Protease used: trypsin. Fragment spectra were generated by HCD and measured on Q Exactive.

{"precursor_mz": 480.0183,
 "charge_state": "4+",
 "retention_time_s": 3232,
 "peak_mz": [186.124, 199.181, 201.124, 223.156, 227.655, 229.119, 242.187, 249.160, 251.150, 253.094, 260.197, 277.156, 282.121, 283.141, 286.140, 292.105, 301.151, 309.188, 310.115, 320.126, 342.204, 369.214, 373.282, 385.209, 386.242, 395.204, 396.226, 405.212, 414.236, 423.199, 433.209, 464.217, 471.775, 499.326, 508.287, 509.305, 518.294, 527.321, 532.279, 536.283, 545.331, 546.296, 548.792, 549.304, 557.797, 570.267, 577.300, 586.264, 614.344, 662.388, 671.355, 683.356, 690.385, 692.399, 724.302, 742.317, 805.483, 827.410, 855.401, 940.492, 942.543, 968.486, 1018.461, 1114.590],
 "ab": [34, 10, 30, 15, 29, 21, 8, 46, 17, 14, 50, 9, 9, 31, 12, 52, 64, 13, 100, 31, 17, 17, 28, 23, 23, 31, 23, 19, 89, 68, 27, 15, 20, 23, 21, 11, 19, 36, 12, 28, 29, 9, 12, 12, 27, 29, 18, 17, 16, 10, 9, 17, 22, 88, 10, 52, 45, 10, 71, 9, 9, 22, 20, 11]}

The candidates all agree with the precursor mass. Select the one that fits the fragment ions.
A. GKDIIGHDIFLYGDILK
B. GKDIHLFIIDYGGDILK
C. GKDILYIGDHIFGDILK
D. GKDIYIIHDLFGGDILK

C, i.e. GKDILYIGDHIFGDILK.

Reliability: 99%
Assignments: [(310.115, "internal GDH"), (414.236, "b4"), (692.399, "y6"), (423.199, "internal IGDH"), (301.151, "b3"), (260.197, "y2"), (805.483, "y7"), (527.321, "b5"), (186.124, "b2"), (283.141, "b3-18"), (320.126, "internal FGD"), (545.331, "y5"), (373.282, "y3"), (433.209, "internal IFGD"), (557.797, "y10^2"), (396.226, "b4-18"), (499.326, "a5"), (386.242, "a4"), (690.385, "b6"), (471.775, "y8^2"), (342.204, "internal DIL"), (614.344, "y11^2"), (286.140, "internal IGD"), (548.792, "y10-18^2"), (509.305, "b5-18"), (1114.590, "y10"), (662.388, "a6"), (942.543, "y8"), (242.187, "y2-18")]